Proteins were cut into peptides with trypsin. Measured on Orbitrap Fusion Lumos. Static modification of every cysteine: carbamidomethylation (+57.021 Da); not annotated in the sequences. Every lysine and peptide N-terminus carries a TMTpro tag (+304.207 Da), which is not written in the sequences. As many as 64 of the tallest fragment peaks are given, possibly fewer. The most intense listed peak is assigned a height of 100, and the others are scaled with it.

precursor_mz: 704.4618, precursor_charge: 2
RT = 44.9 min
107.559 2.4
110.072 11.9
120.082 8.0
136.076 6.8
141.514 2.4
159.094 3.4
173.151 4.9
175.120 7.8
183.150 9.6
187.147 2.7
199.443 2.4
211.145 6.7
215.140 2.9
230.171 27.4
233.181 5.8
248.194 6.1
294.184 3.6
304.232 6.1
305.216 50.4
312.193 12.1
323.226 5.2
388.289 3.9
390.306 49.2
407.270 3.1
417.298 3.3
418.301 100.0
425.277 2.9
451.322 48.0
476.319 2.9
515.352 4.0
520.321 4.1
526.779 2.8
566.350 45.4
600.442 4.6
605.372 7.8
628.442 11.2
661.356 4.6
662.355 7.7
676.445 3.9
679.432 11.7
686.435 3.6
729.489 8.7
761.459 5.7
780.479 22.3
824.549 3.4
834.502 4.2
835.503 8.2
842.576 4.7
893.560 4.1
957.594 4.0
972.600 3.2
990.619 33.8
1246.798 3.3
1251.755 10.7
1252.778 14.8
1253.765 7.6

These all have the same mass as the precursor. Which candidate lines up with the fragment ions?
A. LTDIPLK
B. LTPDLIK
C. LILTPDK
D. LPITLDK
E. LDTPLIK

Option D. Matched b and y ions: 4 for A, 4 for B, 6 for C, 12 for D and 4 for E.

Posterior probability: 98%
Peak annotations: 418.30: b1; 305.22: intact tag; 390.31: a1; 451.32: y1; 566.35: y2; 990.62: y6; 780.48: y4; 312.19: internal-PIT; 679.43: y3; 628.44: b3; 183.15: internal-PI-CO; 729.49: b4; 211.15: internal-PI; 842.58: b5; 600.44: a3; 893.56: y5; 515.35: b2; 957.59: b6; 294.18: internal-PIT-H2O; 824.55: b5-H2O; 972.60: y6-H2O; 215.14: internal-IT; 425.28: internal-PITL